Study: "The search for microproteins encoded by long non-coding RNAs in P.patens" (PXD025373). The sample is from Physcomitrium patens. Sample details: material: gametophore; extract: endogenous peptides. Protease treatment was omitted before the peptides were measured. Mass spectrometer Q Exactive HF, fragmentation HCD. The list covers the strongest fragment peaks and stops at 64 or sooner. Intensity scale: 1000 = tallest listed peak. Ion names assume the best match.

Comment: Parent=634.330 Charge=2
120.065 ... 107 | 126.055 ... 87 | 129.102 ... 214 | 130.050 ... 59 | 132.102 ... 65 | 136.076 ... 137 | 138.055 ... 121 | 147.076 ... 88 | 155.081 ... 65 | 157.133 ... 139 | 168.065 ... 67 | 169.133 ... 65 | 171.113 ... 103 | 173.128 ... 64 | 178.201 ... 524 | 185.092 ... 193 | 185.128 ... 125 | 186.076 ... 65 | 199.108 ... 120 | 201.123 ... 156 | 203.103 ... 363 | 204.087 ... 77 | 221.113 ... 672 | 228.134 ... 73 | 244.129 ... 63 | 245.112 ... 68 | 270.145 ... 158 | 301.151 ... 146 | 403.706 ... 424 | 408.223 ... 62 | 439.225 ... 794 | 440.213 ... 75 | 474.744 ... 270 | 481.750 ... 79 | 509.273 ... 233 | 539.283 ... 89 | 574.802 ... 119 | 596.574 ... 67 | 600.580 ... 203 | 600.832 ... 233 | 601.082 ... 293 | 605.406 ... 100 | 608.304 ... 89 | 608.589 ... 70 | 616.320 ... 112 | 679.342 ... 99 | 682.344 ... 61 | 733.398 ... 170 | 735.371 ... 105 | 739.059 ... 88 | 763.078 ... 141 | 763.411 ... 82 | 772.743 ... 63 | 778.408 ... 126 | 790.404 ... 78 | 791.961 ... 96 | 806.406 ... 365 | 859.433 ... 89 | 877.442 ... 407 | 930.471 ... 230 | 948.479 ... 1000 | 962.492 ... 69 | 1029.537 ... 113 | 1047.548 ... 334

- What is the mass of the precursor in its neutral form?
  Taking the proton mass 1.00728 off the m/z and then multiplying by 2 gives 1266.645 Da.

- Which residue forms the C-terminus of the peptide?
  The residue is threonine (T).

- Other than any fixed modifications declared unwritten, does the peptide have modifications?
  No, none.

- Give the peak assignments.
  120.065: y1 +T, 221.113: y2 +T, 199.108: b2 +TP, 270.145: b3 +A, 509.273: b6 +PAA, 735.371: b8 +PE, 806.406: b9 +A, 877.442: b10 +A, 948.479: b11 +A, 1047.548: b12 +V, 203.103: y2-H2O, 859.433: b10-H2O, 930.471: b11-H2O, 1029.537: b12-H2O, 171.113: a2, 778.408: a9, 408.223: int(PAPAA), 440.213: int(PEAAA), 539.283: int(PEAAAV)

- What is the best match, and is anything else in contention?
  TPAPAAPEAAAVTT
Est. probability: 99%

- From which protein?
  Uncharacterized protein (LOC112275815, A9SVQ5), residues 263 to 276.

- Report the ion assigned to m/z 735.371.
  The peak at m/z 735.371 is b8: the first 8 residues (TPAPAAPE), charge 1+.

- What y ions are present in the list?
  y1 and y2.